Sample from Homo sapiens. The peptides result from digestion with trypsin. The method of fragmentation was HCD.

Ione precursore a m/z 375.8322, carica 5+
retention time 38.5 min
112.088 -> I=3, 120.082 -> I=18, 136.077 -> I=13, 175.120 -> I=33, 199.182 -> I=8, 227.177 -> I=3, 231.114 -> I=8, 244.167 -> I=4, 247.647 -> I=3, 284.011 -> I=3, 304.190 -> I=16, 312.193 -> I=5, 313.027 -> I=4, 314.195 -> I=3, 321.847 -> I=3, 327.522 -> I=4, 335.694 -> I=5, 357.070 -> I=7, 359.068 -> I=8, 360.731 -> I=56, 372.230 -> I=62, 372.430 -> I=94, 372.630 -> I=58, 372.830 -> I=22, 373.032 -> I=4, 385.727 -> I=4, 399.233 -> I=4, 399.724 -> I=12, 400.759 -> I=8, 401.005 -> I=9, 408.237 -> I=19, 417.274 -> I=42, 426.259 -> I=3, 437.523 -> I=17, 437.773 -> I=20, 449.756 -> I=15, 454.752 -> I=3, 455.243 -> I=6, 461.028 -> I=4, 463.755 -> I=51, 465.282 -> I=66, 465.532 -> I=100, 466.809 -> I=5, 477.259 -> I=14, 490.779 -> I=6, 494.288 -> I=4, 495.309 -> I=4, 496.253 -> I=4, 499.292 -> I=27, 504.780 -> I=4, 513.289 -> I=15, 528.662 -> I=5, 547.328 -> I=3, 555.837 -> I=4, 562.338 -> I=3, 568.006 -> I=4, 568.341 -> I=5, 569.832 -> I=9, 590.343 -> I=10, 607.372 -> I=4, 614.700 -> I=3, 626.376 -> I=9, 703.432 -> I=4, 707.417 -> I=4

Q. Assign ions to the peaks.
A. y1+ +R (175.120), y3+ +YR (494.288), y3++ (247.647), y4+ +L (607.372), y4++ (304.190), y5++ +L (360.731), y6++ +L (417.274), y7++ +V (466.809), b6++ (408.237), y2-NH3+ (314.195), y3-NH3+ (477.259), y4-NH3+ (590.343), y5-NH3+ (703.432), b5-NH3++ (335.694), b6-H2O++ (399.233), b6-NH3++ (399.724), b7-NH3++ (463.755), b9-NH3++ (569.832), b10-NH3++ (626.376), precursor-H2O^5 (372.230), precursor-NH3^5 (372.430), internal LL-CO (199.182), internal LL (227.177), imm. R-NH3 (112.088), imm. F (120.082), imm. Y (136.077), precursor-NH3^5 M+1 (372.630), precursor-NH3^5 M+2 (372.830), precursor-NH3^5 M+3 (373.032)

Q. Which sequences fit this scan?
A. QFVRRQQVLLLYRR - high, 99%